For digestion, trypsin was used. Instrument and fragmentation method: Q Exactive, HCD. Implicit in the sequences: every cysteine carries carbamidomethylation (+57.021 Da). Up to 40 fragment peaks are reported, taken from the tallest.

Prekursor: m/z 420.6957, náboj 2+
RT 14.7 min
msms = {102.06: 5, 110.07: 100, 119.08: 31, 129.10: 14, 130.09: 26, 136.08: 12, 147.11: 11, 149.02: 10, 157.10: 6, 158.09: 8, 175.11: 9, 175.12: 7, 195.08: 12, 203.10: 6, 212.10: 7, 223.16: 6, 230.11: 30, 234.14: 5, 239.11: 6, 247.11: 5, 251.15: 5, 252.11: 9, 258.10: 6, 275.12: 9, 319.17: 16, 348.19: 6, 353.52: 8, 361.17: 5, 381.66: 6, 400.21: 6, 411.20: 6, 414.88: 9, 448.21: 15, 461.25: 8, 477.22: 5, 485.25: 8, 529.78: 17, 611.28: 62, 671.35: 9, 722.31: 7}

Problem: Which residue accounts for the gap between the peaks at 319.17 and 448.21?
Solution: A gap of 129.04 fits glutamate (E), residue mass 129.04.

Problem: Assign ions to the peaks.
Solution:
y1 +R 175.12
y3 +SG 319.17
y4 +E 448.21
y5 +Y 611.28
b2 +TQ 230.11
y1-NH3 158.09
y6-NH3 722.31
y6-H2O++ 361.17
b2-H2O 212.10
imm(E) 102.06
imm(Y) 136.08

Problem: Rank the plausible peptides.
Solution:
1) TQYESGR (0.98)
Likely co-fragmented peptide: TTHHISVHNSK (3+, m/z 420.89): y1 147.11, b2 203.10, y2 234.14, y3 348.19, b4 477.22, y4 485.25, y6 671.35